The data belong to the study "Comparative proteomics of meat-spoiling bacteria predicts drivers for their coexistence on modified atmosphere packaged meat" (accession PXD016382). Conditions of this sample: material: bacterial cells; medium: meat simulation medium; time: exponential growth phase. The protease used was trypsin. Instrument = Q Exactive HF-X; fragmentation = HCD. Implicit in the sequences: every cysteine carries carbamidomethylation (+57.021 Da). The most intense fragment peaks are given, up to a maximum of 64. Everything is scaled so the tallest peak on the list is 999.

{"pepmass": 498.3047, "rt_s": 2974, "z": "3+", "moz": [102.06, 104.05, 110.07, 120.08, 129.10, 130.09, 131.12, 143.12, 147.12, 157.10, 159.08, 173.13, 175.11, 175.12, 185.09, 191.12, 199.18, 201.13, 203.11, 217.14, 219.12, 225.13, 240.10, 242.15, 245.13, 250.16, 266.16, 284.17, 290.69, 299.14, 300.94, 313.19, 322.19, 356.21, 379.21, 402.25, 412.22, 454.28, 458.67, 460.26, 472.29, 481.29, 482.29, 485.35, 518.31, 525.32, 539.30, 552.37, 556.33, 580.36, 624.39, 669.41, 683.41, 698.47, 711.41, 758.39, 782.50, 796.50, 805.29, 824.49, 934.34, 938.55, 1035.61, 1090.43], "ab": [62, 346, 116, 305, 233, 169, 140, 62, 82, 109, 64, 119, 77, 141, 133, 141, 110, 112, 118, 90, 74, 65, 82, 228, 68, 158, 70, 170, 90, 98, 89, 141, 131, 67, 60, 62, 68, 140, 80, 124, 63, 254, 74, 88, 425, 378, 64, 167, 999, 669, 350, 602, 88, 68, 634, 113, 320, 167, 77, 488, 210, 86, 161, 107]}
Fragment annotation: 402.25 y3 +QVR | 250.16 y4^2+ +P | 556.33 y5 +G | 669.41 y6 +L | 782.50 y7 +L | 481.29 b4 | 580.36 b5 +V | 290.69 b5^2+ | 711.41 b6 +M | 356.21 b6^2+ | 824.49 b7 +L | 539.30 y5-NH3 | 175.12 b3-H2O^2+ | 552.37 a5 | 683.41 a6 | 796.50 a7 | 217.14 internal ML-CO | 245.13 internal ML | 104.05 immonium M
Proposed sequence: RPINVMLLGPQVR
Confidence: 0.99
Modifications: none; Formula: C66H117N21O16S; Share of listed intensity explained: 48%; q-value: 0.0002; Protein match: PTS sugar transporter subunit IIB (RAK27_08305, A0AAW9K4N9); Protein positions: 51-63; Protein's organism: Carnobacterium maltaromaticum; Precursor neutral mass: 1491.892 Da; Order taken from the database: R1-N4, Q11-R13
Probable second peptide in the scan: IQAFPSNIVAGIHK (3+), giving 147.12 y1 | 242.15 b2 | 284.17 y2 | 313.19 b3 | 454.28 y4 | 460.26 b4 | 525.32 y5 | 624.39 y6 | 758.39 b7 | 938.55 y9 | 1035.61 y10